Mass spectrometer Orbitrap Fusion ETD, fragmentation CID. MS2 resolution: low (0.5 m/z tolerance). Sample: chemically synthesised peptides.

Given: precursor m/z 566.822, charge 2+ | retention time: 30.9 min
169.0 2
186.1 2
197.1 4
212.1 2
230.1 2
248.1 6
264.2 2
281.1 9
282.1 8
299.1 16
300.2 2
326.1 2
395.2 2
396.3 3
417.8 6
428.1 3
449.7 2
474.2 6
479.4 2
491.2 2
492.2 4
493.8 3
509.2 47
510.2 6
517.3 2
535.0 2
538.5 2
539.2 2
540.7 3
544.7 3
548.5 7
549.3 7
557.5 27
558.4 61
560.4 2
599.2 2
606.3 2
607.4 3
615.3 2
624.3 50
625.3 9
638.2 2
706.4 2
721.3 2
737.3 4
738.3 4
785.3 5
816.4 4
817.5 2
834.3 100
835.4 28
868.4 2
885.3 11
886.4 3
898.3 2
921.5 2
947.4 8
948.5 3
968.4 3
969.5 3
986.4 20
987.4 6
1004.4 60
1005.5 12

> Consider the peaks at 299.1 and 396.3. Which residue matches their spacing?
That is a gap of 97.2, so it matches proline (P) (residue mass 97.1).

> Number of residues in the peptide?
Its length is 10 residues.

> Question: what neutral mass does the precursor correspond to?
Neutral mass = 2 × (m/z − 1.00728) = 1131.629 Da.

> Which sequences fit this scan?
{"KGLPIDNFTK": "very high"}

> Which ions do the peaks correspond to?
* 834.3 = y7
* 1004.4 = y9
* 624.3 = y5 or b6
* 509.2 = y4 or b5
* 835.4 = y7 13C
* 557.5 = prec-H2O++
* 986.4 = b9
* 299.1 = b3
* 1005.5 = y9 13C
* 885.3 = b8
* 281.1 = b3-H2O
* 947.4 = y8
* 248.1 = y2
* 417.8 = y7++
* 474.2 = y8++
* 737.3 = y6
* 738.3 = b7
* 816.4 = y7-H2O
* 948.5 = y8 13C
* 968.4 = b9-H2O
* 886.4 = b8 13C
* 396.3 = b4
* 868.4 = b8-NH3
* 395.2 = y3
* 169.0 = b2-NH3
* 817.5 = y7-H2O 13C
* 721.3 = b7-NH3

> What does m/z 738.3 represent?
mz=738.3; ion=b7; description=the first 7 residues (KGLPIDN), charge 1+